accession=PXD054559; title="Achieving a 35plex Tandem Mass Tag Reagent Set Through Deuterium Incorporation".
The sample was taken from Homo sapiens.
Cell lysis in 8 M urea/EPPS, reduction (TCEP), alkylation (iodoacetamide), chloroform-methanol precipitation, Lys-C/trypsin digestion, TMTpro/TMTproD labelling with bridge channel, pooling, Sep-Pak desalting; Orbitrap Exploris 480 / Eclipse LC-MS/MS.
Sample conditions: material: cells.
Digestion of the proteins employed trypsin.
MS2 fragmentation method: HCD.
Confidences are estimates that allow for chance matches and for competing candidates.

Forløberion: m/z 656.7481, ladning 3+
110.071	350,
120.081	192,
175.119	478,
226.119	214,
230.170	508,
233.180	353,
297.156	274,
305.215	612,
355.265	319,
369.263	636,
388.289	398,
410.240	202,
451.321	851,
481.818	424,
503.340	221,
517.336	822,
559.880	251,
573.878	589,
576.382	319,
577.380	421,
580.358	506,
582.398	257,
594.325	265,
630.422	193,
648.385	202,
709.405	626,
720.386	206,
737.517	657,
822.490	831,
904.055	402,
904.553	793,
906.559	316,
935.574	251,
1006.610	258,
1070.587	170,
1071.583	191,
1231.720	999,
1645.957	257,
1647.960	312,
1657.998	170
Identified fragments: y1+ 451.321; y2+ 580.358; y3+ 709.405; y4+ 822.490; y5+ 935.574; y6+ 1006.610; y8+ 1231.720; b1+ 737.517; b1++ 369.263; b3++ 481.818; b4++ 517.336; b5++ 573.878; b6++ 630.422; PQ internal 226.119; PQA internal 297.156; PQAI internal 410.240; tag ion 305.215
Plausible peptides:
1. [+304.2071]-K[+304.2071]PQAILEEK[+304.2071] 99%
Modified residues: a TMTpro tag on the N-terminus, a TMTpro tag on K1 and a TMTpro tag on K9
Precursor mass error: -0.6 ppm
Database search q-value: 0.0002